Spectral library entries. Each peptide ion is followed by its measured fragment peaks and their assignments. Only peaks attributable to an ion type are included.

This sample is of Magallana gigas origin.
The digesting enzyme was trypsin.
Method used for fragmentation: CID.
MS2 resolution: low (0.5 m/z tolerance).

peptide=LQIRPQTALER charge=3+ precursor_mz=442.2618
225.14 -> I=38 <b2-NH3>
242.10 -> I=77 <b2>
417.27 -> I=21 <y3>
485.91 -> I=107 <y8++>
533.48 -> I=77 <y9-H2O++>
542.47 -> I=999 <y9++>
606.54 -> I=121 <y10++>
Assignment confidence: 99%

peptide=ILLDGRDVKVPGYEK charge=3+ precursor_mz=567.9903
199.16 -> I=40 <a2>
460.50 -> I=619 <y8++>
555.64 -> I=235 <b10++>
593.41 -> I=277 <y5>
594.40 -> I=60 <y5 isotope>
624.45 -> I=160 <y11++>
681.76 -> I=143 <y12++>
692.42 -> I=175 <y6>
693.45 -> I=44 <y6 isotope>
738.69 -> I=999 <y13++>
778.44 -> I=35 <b14++>
783.49 -> I=483 <b7>
784.53 -> I=167 <b7 isotope>
795.28 -> I=171 <y14++>
882.62 -> I=42 <b8>
Assignment confidence: 99%

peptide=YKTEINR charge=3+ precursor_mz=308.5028
136.08 -> I=156 <imm(Y)>
261.81 -> I=117 <b4++>
289.23 -> I=999 <y2>
302.55 -> I=179 <prec-H2O+++>
316.99 -> I=78 <y5++>
380.94 -> I=657 <y6++>
402.34 -> I=263 <y3>
522.29 -> I=203 <b4>
Assignment confidence: 85%